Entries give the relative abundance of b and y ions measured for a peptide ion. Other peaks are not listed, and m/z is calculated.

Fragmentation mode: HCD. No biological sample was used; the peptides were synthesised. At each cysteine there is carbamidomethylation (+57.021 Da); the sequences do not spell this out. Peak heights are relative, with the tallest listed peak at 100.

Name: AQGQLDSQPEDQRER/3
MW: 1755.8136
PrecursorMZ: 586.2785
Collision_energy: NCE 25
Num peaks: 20
175.1190 1 y1
200.1030 15 b2
257.1244 2 b3
294.6642 1 y4 2+
352.1777 1 y5 2+
385.1830 2 b4
465.2254 4 y7 2+
498.2671 1 b5
529.2547 1 y8 2+
572.7707 10 y9 2+
588.3212 2 y4
613.2940 1 b6
630.2842 15 y10 2+
686.8262 21 y11 2+
703.3482 1 y5
750.8555 7 y12 2+
779.3662 100 y13 2+
828.3846 1 b8
843.3955 1 y14 2+
929.4435 1 y7

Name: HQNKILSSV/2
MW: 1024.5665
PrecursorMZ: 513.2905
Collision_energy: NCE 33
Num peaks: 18
118.0863 27 y1
205.1183 100 y2
266.1248 71 b2
292.1503 35 y3
311.1770 31 b5 2+
367.7190 32 b6 2+
380.1677 19 b3
405.2344 5 y4
411.2350 19 b7 2+
454.7511 23 b8 2+
508.2627 59 b4
518.3184 3 y5
621.3467 47 b5
646.4134 8 y6
734.4308 69 b6
821.4628 19 b7
888.5149 22 y8
908.4948 7 b8

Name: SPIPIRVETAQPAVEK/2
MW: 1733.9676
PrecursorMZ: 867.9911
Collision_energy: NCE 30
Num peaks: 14
147.1128 21 y1
185.0921 5 b2
276.1554 22 y2
298.1761 8 b3
375.2238 18 y3
543.3137 56 y5
596.8379 25 b11 2+
645.3643 5 b12 2+
680.8828 18 b13 2+
719.4066 24 y13 2+
730.4170 7 b14 2+
1192.6685 100 b11
1437.8060 6 y13
1459.8268 28 b14

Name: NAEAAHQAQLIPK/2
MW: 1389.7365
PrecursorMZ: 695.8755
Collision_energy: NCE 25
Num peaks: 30
147.1128 2 y1
186.0873 6 b2
244.1656 100 y2
315.1299 5 b3
357.2496 6 y3
386.1670 5 b4
457.2041 3 b5
461.2123 8 b9 2+
467.7771 2 y8 2+
470.3337 2 y4
503.2956 1 y9 2+
517.7543 11 b10 2+
538.8142 6 y10 2+
574.2964 2 b11 2+
594.2631 5 b6
598.3923 2 y5
603.3355 8 y11 2+
622.8228 1 b12 2+
638.8541 3 y12 2+
669.4294 4 y6
722.3217 4 b7
793.3588 4 b8
797.4880 6 y7
921.4173 7 b9
934.5469 9 y8
1005.5840 6 y9
1034.5013 16 b10
1076.6211 5 y10
1147.5854 61 b11
1205.6637 2 y11

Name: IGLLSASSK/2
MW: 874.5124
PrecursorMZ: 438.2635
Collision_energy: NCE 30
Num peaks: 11
147.1128 9 y1
171.1128 24 b2
234.1448 11 y2
284.1969 25 b3
296.6687 1 y6 2+
321.1768 20 y3
392.2140 13 y4
479.2460 62 y5
592.3301 53 y6
705.4141 25 y7
762.4356 100 y8